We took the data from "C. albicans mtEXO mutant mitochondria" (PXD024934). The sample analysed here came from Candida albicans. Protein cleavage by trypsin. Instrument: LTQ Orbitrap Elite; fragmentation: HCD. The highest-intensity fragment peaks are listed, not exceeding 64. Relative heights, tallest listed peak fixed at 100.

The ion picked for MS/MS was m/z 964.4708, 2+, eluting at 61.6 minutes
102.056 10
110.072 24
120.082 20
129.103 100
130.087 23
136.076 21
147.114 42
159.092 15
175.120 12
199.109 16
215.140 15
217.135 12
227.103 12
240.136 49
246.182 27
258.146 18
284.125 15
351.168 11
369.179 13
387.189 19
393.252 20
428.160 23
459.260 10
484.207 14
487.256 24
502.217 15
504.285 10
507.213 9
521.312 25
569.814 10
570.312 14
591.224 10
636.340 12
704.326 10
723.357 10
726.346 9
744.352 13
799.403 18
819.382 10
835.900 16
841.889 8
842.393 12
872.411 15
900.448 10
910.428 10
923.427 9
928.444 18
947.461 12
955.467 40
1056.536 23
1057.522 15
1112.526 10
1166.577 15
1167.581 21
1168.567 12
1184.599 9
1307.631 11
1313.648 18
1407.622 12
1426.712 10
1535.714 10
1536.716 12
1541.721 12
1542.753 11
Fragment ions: a1+ = 102.06, imm(F) = 120.08, y1-H2O+ = 129.10, y1-NH3+ = 130.09, imm(Y) = 136.08, y1+ = 147.11, b2-H2O+ = 240.14, y2+ = 246.18, b2+ = 258.15, b3-H2O+ = 369.18, b3+ = 387.19, y3+ = 393.25, b4-H2O+ = 484.21, b4+ = 502.22, y4-NH3+ = 504.29, y4+ = 521.31, y5+ = 636.34, b11++ = 704.33, b6-H2O+ = 726.35, b6+ = 744.35, y6+ = 799.40, y13++ = 835.90, b13++ = 841.89, b13++ isotope = 842.39, b7+ = 872.41, y7-H2O+ = 910.43, y7+ = 928.44, p-H2O++ = 955.47, y8+ = 1056.54, b9-NH3+ = 1112.53, y9-H2O+ = 1166.58, y9-NH3+ = 1167.58, y9+ = 1184.60, y10+ = 1313.65, b11+ = 1407.62, y11+ = 1426.71, b12+ = 1535.71, b12+ isotope = 1536.72
Assignment: EKEDLEQKEYDQFVK [confident]
Molecular formula: C85H130N20O31; Calculated monoisotopic mass: 1926.9211 Da; Mass error: +3.1 ppm; Intensity explained: 68%; Bonds covered: 13 of 14; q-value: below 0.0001; Taxon: Candida albicans; Neutral mass: 1926.927 Da; Order not fixed by the main ion series: E1-K2